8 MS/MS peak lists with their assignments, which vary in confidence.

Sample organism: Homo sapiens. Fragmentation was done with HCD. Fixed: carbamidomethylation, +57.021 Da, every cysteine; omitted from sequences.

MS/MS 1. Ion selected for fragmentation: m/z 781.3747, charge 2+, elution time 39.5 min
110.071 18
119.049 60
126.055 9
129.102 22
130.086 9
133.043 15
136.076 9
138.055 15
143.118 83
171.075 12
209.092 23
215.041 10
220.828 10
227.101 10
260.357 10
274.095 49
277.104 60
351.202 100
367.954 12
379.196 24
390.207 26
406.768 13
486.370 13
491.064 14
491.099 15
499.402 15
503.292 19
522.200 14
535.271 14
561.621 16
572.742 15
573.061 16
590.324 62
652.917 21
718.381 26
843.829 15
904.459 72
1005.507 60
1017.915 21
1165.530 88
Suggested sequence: EPGLCTWQSLRSQ
Match confidence: 99%
Protein match: Metalloproteinase inhibitor 1 (TIMP1, P01033)
Residues whose order the peaks leave open: E1-P2, G3-L4, R11-Q13
What each peak is:
110.071 18 unassigned
119.049 60 unassigned
126.055 9 unassigned
129.102 22 unassigned
130.086 9 unassigned
133.043 15 Imm-C(cam)
136.076 9 unassigned
138.055 15 unassigned
143.118 83 unassigned
171.075 12 unassigned
209.092 23 b2-H2O
215.041 10 unassigned
220.828 10 unassigned
227.101 10 b2
260.357 10 unassigned
274.095 49 unassigned
277.104 60 unassigned
351.202 100 unassigned
367.954 12 unassigned
379.196 24 b4-H2O
390.207 26 y3
406.768 13 unassigned
486.370 13 unassigned
491.064 14 unassigned
491.099 15 unassigned
499.402 15 unassigned
503.292 19 y4
522.200 14 unassigned
535.271 14 unassigned
561.621 16 unassigned
572.742 15 unassigned
573.061 16 unassigned
590.324 62 y5
652.917 21 unassigned
718.381 26 y6
843.829 15 unassigned
904.459 72 y7
1005.507 60 y8
1017.915 21 unassigned
1165.530 88 y9

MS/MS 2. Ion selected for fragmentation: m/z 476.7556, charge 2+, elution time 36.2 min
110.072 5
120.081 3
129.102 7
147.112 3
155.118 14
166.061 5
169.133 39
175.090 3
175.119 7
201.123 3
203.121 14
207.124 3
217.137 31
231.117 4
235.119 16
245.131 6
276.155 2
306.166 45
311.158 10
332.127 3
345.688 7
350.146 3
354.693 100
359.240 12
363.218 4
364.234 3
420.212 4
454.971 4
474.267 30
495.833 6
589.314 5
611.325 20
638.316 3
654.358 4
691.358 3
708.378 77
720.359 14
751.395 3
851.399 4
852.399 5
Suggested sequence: LMPHDLAR
Match confidence: 99%
Protein match: Trifunctional enzyme subunit beta, mitochondrial (HADHB, P55084)
Residues whose order the peaks leave open: L6-A7
What each peak is:
110.072 5 Imm-H
120.081 3 unassigned
129.102 7 unassigned
147.112 3 unassigned
155.118 14 unassigned
166.061 5 unassigned
169.133 39 unassigned
175.090 3 unassigned
175.119 7 y1
201.123 3 unassigned
203.121 14 unassigned
207.124 3 PH-CO internal
217.137 31 a2
231.117 4 unassigned
235.119 16 PH internal
245.131 6 b2
276.155 2 unassigned
306.166 45 y5(2+)
311.158 10 unassigned
332.127 3 unassigned
345.688 7 y6-H2O(2+)
350.146 3 PHD internal
354.693 100 y6(2+)
359.240 12 y3
363.218 4 unassigned
364.234 3 unassigned
420.212 4 y7(2+)
454.971 4 unassigned
474.267 30 y4
495.833 6 unassigned
589.314 5 unassigned
611.325 20 y5
638.316 3 unassigned
654.358 4 unassigned
691.358 3 y6-NH3
708.378 77 y6
720.359 14 unassigned
751.395 3 unassigned
851.399 4 unassigned
852.399 5 unassigned

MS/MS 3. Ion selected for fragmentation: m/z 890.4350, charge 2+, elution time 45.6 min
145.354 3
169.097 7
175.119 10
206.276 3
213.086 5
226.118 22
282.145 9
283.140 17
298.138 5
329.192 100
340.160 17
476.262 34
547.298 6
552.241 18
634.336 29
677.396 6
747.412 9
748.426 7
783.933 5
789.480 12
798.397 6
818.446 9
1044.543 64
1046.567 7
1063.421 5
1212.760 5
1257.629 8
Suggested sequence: (ac)-AAPAGGGPDPEALSAFPGR
Match confidence: 99%
Protein match: Terminal nucleotidyltransferase 5B (TENT5B, Q96A09)
Residues whose order the peaks leave open: A1-A2, A4-D9, P10-E11, P17-G18
What each peak is:
145.354 3 unassigned
169.097 7 AP internal
175.119 10 y1
206.276 3 unassigned
213.086 5 PD internal
226.118 22 PAG internal
282.145 9 b3
283.140 17 PAGG internal
298.138 5 PEA internal
329.192 100 y3
340.160 17 PAGGG internal
476.262 34 y4
547.298 6 y5
552.241 18 unassigned
634.336 29 y6
677.396 6 unassigned
747.412 9 y7
748.426 7 unassigned
783.933 5 unassigned
789.480 12 unassigned
798.397 6 y17(2+)
818.446 9 y8
1044.543 64 y10
1046.567 7 unassigned
1063.421 5 unassigned
1212.760 5 unassigned
1257.629 8 unassigned

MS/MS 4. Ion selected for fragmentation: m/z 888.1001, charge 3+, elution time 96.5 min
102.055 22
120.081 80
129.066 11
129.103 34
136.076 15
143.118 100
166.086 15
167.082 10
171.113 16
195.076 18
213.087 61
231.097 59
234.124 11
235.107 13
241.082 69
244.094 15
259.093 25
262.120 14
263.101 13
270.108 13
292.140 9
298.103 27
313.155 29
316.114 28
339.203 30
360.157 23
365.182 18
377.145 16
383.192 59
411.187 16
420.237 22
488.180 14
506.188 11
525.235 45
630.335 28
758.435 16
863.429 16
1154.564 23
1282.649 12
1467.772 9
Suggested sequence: EEGIENFDVYAIKPGHPLQPDFF
Match confidence: 90%
Protein match: Hydroxysteroid dehydrogenase-like protein 2 (HSDL2, Q6YN16)
Residues whose order the peaks leave open: I4-I12, P14-H16, P17-Q19, P20-D21
What each peak is:
102.055 22 a1
120.081 80 Imm-F
129.066 11 unassigned
129.103 34 unassigned
136.076 15 Imm-Y
143.118 100 GI-CO internal
166.086 15 y1
167.082 10 unassigned
171.113 16 GI internal
195.076 18 unassigned
213.087 61 PD internal
231.097 59 a2
234.124 11 NF-CO internal
235.107 13 YA internal
241.082 69 b2-H2O
244.094 15 EN internal
259.093 25 b2
262.120 14 NF internal
263.101 13 FD internal
270.108 13 unassigned
292.140 9 PGH internal
298.103 27 b3-H2O
313.155 29 y2
316.114 28 b3
339.203 30 PLQ internal
360.157 23 PDF internal
365.182 18 unassigned
377.145 16 NFD internal
383.192 59 unassigned
411.187 16 b4-H2O
420.237 22 KPGH internal
488.180 14 unassigned
506.188 11 ENFD internal
525.235 45 y4
630.335 28 PGHPLQ internal
758.435 16 unassigned
863.429 16 y7
1154.564 23 y10
1282.649 12 y11
1467.772 9 unassigned

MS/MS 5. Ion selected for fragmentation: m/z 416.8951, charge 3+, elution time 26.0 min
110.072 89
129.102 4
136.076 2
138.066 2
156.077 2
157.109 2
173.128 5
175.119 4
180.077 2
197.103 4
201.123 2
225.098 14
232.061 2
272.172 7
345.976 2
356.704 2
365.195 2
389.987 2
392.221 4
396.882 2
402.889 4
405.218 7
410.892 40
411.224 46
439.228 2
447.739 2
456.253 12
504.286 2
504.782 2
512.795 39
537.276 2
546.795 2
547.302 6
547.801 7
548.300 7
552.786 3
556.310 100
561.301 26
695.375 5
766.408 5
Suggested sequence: HSLQAHFRPR
Match confidence: 99%
Protein match: Transmembrane protein 192 (TMEM192, Q8IY95)
Residues whose order the peaks leave open: H6-R8
What each peak is:
110.072 89 Imm-H
129.102 4 unassigned
136.076 2 unassigned
138.066 2 unassigned
156.077 2 unassigned
157.109 2 y1-H2O
173.128 5 SL-CO internal
175.119 4 y1
180.077 2 unassigned
197.103 4 a2
201.123 2 SL internal
225.098 14 b2
232.061 2 unassigned
272.172 7 y2
345.976 2 unassigned
356.704 2 y5(2+)
365.195 2 unassigned
389.987 2 unassigned
392.221 4 y6(2+)
396.882 2 unassigned
402.889 4 unassigned
405.218 7 unassigned
410.892 40 p-H2O(3+)
411.224 46 p-NH3(3+)
439.228 2 unassigned
447.739 2 y7-NH3(2+)
456.253 12 y7(2+)
504.286 2 y8-NH3(2+)
504.782 2 unassigned
512.795 39 y8(2+)
537.276 2 b5
546.795 2 unassigned
547.302 6 y9-H2O(2+)
547.801 7 y9-NH3(2+)
548.300 7 y9-NH3(2+) iso1
552.786 3 unassigned
556.310 100 y9(2+)
561.301 26 unassigned
695.375 5 y5-NH3
766.408 5 y6-NH3

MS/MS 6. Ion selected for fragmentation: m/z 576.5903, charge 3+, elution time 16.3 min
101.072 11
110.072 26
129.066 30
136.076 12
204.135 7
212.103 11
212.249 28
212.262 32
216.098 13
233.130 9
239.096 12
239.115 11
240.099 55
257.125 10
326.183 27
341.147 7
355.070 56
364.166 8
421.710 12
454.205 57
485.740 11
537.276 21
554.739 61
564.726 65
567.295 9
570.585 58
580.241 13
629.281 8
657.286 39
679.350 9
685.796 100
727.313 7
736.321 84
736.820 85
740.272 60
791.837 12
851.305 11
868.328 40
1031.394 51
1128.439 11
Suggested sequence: QVQDKPYKCTDCGK selected as M+1
Match confidence: 40%
Next best: QVQ(deam)DKPYKCTDCGK - 35%; Q(deam)VQDKPYKCTDCGK - 15%
Protein match: Zinc finger protein 8 (ZNF8, P17098)
What each peak is (top candidate):
101.072 11 a1
110.072 26 unassigned
129.066 30 unassigned
136.076 12 Imm-Y
204.135 7 y2
212.103 11 unassigned
212.249 28 unassigned
212.262 32 unassigned
216.098 13 unassigned
233.130 9 unassigned
239.096 12 unassigned
239.115 11 unassigned
240.099 55 y4(2+)
257.125 10 unassigned
326.183 27 unassigned
341.147 7 unassigned
355.070 56 unassigned
364.166 8 y3
421.710 12 b7-NH3(2+)
454.205 57 unassigned
485.740 11 unassigned
537.276 21 unassigned
554.739 61 unassigned
564.726 65 unassigned
567.295 9 unassigned
570.585 58 unassigned
580.241 13 y5
629.281 8 unassigned
657.286 39 unassigned
679.350 9 unassigned
685.796 100 unassigned
727.313 7 unassigned
736.321 84 unassigned
736.820 85 unassigned
740.272 60 y6
791.837 12 unassigned
851.305 11 unassigned
868.328 40 unassigned
1031.394 51 unassigned
1128.439 11 unassigned

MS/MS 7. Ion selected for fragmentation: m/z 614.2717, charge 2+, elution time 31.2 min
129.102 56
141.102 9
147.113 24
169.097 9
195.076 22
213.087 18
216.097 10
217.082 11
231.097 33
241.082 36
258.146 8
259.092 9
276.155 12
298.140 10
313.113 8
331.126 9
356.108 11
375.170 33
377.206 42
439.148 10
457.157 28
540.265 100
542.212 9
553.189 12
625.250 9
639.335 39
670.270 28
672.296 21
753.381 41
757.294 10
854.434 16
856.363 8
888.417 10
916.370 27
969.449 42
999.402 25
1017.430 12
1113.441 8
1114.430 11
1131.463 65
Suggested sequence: EEDTNVYTEK
Match confidence: 99%
Protein match: Syndecan-2 (SDC2, P34741)
Residues whose order the peaks leave open: none
What each peak is:
129.102 56 y1-H2O
141.102 9 unassigned
147.113 24 y1
169.097 9 unassigned
195.076 22 unassigned
213.087 18 unassigned
216.097 10 TN internal
217.082 11 DT internal
231.097 33 a2
241.082 36 b2-H2O
258.146 8 y2-H2O
259.092 9 b2
276.155 12 y2
298.140 10 unassigned
313.113 8 DTN-H2O internal
331.126 9 DTN internal
356.108 11 b3-H2O
375.170 33 unassigned
377.206 42 y3
439.148 10 unassigned
457.157 28 b4-H2O
540.265 100 y4
542.212 9 unassigned
553.189 12 unassigned
625.250 9 unassigned
639.335 39 y5
670.270 28 b6-H2O
672.296 21 unassigned
753.381 41 y6
757.294 10 unassigned
854.434 16 y7
856.363 8 unassigned
888.417 10 unassigned
916.370 27 unassigned
969.449 42 y8
999.402 25 unassigned
1017.430 12 unassigned
1113.441 8 unassigned
1114.430 11 unassigned
1131.463 65 unassigned

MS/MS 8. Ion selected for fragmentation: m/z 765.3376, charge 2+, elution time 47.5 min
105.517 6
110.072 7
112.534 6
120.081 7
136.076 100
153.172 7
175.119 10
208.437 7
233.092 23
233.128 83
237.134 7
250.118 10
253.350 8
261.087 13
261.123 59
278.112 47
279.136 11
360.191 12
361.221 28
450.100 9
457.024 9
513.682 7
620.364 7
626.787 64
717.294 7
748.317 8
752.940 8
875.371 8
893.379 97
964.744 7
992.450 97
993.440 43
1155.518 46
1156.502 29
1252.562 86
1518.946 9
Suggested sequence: YNPYVECQDSVR
Match confidence: 99%
Protein match: Lipolysis-stimulated lipoprotein receptor (LSR, Q86X29)
Residues whose order the peaks leave open: Y1-N2, E6-D9, S10-V11
What each peak is:
105.517 6 unassigned
110.072 7 unassigned
112.534 6 unassigned
120.081 7 unassigned
136.076 100 Imm-Y
153.172 7 unassigned
175.119 10 y1
208.437 7 unassigned
233.092 23 unassigned
233.128 83 PY-CO internal
237.134 7 unassigned
250.118 10 a2
253.350 8 unassigned
261.087 13 b2-NH3
261.123 59 PY internal
278.112 47 b2
279.136 11 unassigned
360.191 12 PYV internal
361.221 28 y3
450.100 9 unassigned
457.024 9 unassigned
513.682 7 unassigned
620.364 7 unassigned
626.787 64 y10(2+)
717.294 7 unassigned
748.317 8 unassigned
752.940 8 unassigned
875.371 8 y7-H2O
893.379 97 y7
964.744 7 unassigned
992.450 97 y8
993.440 43 unassigned
1155.518 46 y9
1156.502 29 unassigned
1252.562 86 y10
1518.946 9 unassigned